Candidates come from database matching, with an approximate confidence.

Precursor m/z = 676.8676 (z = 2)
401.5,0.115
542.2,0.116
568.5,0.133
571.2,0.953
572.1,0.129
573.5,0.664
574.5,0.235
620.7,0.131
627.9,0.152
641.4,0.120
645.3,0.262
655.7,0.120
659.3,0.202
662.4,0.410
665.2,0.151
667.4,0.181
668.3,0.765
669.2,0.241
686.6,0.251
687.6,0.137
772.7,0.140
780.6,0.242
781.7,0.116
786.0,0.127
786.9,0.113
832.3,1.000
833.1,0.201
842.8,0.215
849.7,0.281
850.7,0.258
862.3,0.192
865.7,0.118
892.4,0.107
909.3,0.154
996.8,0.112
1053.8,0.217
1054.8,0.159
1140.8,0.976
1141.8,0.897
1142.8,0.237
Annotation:
401.5  y3+ +ILR
573.5  y5+ +GD
686.6  y6+ +L
849.7  y7+ +Y
996.8  y8+ +M(+15.99)
1053.8  y9+ +G
1140.8  y10+ +S
571.2  y10++
620.7  y11++ +V
667.4  b6+
780.6  b7+ +L
668.3  prec-H2O++
574.5  y5+ iso1
687.6  y6+ iso1
781.7  b7+ iso1
1054.8  y9+ iso1
Putative IDs:
1) LVSGM(+15.99)YLGDILR	high
Elemental formula: C60H101N15O18S; Theoretical neutral mass: 1351.7170 Da; Mass error: +2.7 ppm; Intensity explained: 49%; Backbone bonds with an ion: 8 of 11; Organism: Selaginella moellendorffii; Observed mass: 1351.721 Da; Residues whose order the peaks leave open: G8-D9, I10-R12

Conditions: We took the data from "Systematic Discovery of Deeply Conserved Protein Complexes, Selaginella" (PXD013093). The origin of the sample is Selaginella moellendorffii. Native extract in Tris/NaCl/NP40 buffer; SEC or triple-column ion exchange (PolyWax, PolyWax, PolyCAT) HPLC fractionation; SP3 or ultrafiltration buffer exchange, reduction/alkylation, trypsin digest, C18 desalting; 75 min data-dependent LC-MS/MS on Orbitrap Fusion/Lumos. Sample details: run type: fraction series; material: green tissue; extract: native protein extract, size exclusion chromatography; fraction: SEC fraction 23. Enzymatic digestion was performed using trypsin. Spectrometer: Orbitrap Fusion Lumos. Expect fragment mass errors of up to 0.5 m/z.